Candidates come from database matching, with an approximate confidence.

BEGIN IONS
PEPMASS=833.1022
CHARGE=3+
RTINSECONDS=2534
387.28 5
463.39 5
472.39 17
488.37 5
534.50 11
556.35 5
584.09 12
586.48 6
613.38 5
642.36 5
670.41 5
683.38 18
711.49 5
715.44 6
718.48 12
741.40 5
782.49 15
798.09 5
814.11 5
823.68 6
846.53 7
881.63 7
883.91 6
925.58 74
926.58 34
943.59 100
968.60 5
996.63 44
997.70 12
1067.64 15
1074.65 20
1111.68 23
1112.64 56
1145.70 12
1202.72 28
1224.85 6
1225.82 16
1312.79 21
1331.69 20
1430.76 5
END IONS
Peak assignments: 387.28: y3 +VLR, 488.37: y4 +T, 718.48: y6 +TE, 846.53: y7 +Q, 943.59: y8 +P, 472.39: y8^2, 1074.65: y9 +M, 1145.70: y10 +A, 1202.72: y11 +G, 1331.69: y12 +E, 1430.76: y13 +V, 683.38: b7, 782.49: b8 +V, 996.63: b10 +VD, 1067.64: b11 +A, 534.50: b11^2, 584.09: b12^2 +V, 925.58: y8-H2O, 556.35: a6, 968.60: a10, 926.58: y8-H2O M+1, 997.70: b10 M+1
Candidate sequences:
* (cam)-AVDGALVVVDAVEGAMPQTETVLR | 0.55
* AVD(cam)GALVVVDAVEGAMPQTETVLR | 0.15
* anything else | 0.30

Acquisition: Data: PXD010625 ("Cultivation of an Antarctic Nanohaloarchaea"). Conditions of this sample: run type: fraction series; organism: Candidatus Nanohaloarchaeum antarcticus with Halorubrum lacusprofundi (enrichment co-culture); material: cells (whole cell protein extract); extract: SDS-PAGE gel slice, in-gel trypsin digest; fraction: gel slice 95-175 kDa. Proteolytic enzyme: trypsin. Which instrument? Orbitrap Fusion Lumos. Fragment tolerance: 0.5 m/z.